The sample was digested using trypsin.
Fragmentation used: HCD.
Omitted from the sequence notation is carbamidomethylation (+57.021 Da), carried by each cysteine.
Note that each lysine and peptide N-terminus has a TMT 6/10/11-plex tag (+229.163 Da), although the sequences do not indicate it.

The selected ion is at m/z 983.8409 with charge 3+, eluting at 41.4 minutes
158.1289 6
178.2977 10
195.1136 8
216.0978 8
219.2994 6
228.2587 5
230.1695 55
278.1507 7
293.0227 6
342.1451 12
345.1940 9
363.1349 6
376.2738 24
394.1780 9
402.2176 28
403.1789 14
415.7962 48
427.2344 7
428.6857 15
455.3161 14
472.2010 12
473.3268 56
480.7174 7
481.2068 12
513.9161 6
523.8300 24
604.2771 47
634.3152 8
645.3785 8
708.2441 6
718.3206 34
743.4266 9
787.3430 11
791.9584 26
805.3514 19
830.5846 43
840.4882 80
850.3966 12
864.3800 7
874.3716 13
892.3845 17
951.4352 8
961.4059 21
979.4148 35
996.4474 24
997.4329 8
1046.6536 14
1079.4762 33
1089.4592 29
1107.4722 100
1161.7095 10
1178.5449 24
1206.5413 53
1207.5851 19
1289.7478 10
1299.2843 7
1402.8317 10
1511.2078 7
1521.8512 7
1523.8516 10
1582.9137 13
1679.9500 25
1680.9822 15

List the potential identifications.
* GDSDNSSSQVPPM[+15.9949]LQDTDKPK	0.99

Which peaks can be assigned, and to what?
b9 (1107.4722) | y2 (473.3268) | cleaved tag (230.1695) | b10 (1206.5413) | y3 2+ (415.7962) | b4 (604.2771) | y3 (830.5846) | b8 (979.4148) | b5 (718.3206) | a9 (1079.4762) | b9-H2O (1089.4592) | b2 (402.2176) | a10 (1178.5449) | y5 2+ (523.8300) | y1 (376.2738) | b8-H2O (961.4059) | b6 (805.3514) | b7 (892.3845) | y2-H2O (455.3161) | y5 (1046.6536) | b7-H2O (874.3716) | y10-CH4SO (1582.9137) | internal-PPM[+15.9949] (342.1451) | b6-H2O (787.3430) | y8 (1402.8317) | y7 (1289.7478) | y7 2+ (645.3785) | internal-PP (195.1136) | internal-SQ (216.0978)

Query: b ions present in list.
b2, b4, b5, b6, b7, b8, b9 and b10.

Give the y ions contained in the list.
y1, y2, y3, y5, y7 and y8.

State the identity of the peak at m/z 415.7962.
The ion at m/z 415.7962 is y3 2+, corresponding to the last 3 residues (KPK), charge 2+.